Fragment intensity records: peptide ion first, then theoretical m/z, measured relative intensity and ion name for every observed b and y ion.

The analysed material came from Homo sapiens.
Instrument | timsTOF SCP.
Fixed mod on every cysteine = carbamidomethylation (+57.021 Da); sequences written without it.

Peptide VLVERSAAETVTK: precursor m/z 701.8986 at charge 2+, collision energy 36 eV
213.160	90	b2
248.160	22	y2
448.277	91	y4
577.319	56	y5
755.441	100	b7
806.425	43	y8
826.478	75	b8
955.521	64	b9
1056.568	83	b10
1256.684	99	b12

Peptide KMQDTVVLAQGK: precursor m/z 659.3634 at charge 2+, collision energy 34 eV
332.193	67	y3
388.201	77	b3
403.230	96	y4
516.314	57	y5
604.276	70	b5
615.382	81	y6
703.344	41	b6
714.451	70	y7
802.413	74	b7
815.499	96	y8
915.497	40	b8
930.525	91	y9
986.534	36	b9
1058.584	100	y10
1189.625	81	y11

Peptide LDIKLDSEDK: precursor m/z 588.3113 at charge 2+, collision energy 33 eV
229.118	38	b2
262.140	17	y2
342.202	26	b3
391.182	23	y3
470.297	57	b4
478.214	49	y4
583.381	40	b5
593.241	53	y5
698.408	20	b6
706.325	100	y6
785.440	16	b7
834.420	69	y7
914.483	21	b8
947.504	19	y8
1029.510	25	b9
1062.531	18	y9

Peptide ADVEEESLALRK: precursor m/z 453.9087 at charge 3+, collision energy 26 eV
344.229	77	y6++
416.298	46	y3
487.335	79	y4
537.793	100	y9++
587.327	23	y10++
600.419	55	y5
687.451	59	y6
816.494	37	y7
873.384	56	b8
945.536	25	y8

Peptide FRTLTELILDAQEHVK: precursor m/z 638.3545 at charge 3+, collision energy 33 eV
304.177	53	b2
356.193	59	y6++
374.703	92	b6++
383.240	57	y3
405.224	43	b3
413.706	91	y7++
431.245	55	b7++
470.248	85	y8++
487.787	45	b8++
512.283	34	y4
518.309	31	b4
526.790	18	y9++
601.843	100	b10++
619.356	62	b5
640.341	52	y5
711.378	34	y6
748.399	91	b6
826.405	69	y7
834.441	52	b14++
861.483	64	b7
939.489	64	y8
974.567	68	b8
1052.573	38	y9

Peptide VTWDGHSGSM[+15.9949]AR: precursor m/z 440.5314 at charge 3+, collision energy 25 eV
348.659	70	b6++
381.172	37	y7++
392.175	43	b7++
409.682	100	y8++
467.196	59	y9++
480.223	30	y4
537.245	63	y5
560.235	11	y10++
610.759	46	y11++
624.277	74	y6
761.336	40	y7
818.357	39	y8
933.384	29	y9

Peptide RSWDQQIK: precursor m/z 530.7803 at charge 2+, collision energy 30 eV
260.197	100	y2
430.220	54	b3
516.314	39	y4
545.247	92	b4
631.341	44	y5
673.305	72	b5
801.364	68	b6
914.448	40	b7

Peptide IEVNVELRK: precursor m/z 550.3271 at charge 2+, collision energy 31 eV
243.134	98	b2
416.298	86	y3
545.341	100	y4
555.314	83	b5
644.409	54	y5
758.452	87	y6
797.440	26	b7
857.520	47	y7

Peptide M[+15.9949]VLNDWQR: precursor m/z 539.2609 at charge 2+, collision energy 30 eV
360.195	83	b3
489.257	84	y3
604.284	100	y4
718.327	91	y5
831.411	48	y6
930.479	48	y7

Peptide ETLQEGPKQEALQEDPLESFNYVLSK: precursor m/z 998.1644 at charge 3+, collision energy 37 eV
234.145	65	y2
347.229	77	y3
446.297	69	y4
479.256	84	y8++
600.319	7	y10++
601.283	37	b5
606.299	72	b11++
609.361	51	y5
648.845	83	y11++
658.304	48	b6
662.841	100	b12++
706.359	72	y12++
726.870	76	b13++
770.880	76	y13++
791.391	65	b14++
834.909	64	y14++
848.905	54	b15++
870.472	28	y7
883.452	17	b8
953.973	31	b17++
957.504	63	y8
1011.511	43	b9
1018.495	73	b18++
1086.547	25	y9
1192.566	73	b21++
1199.631	25	y10
1211.590	44	b11
1274.098	75	b22++
1411.710	65	y12
1540.753	29	y13

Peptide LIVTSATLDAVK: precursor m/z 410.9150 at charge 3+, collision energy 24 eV
514.324	44	b5
559.327	100	y11++
717.414	51	y7
804.446	80	y8
1004.562	41	y10

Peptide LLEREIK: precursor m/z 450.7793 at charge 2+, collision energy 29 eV
260.197	70	y2
356.218	89	b3
389.239	56	y3
545.341	79	y4
641.362	100	b5
674.383	61	y5
754.446	82	b6
787.467	88	y6

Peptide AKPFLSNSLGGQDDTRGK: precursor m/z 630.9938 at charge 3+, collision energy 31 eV
461.283	74	y4
467.223	100	y9++
576.310	71	y5
624.302	95	y12++
691.337	75	y6
724.360	69	y14++
758.420	51	b7
797.895	58	y15++
845.452	42	b8
846.421	87	y16++
876.417	38	y8
933.438	45	y9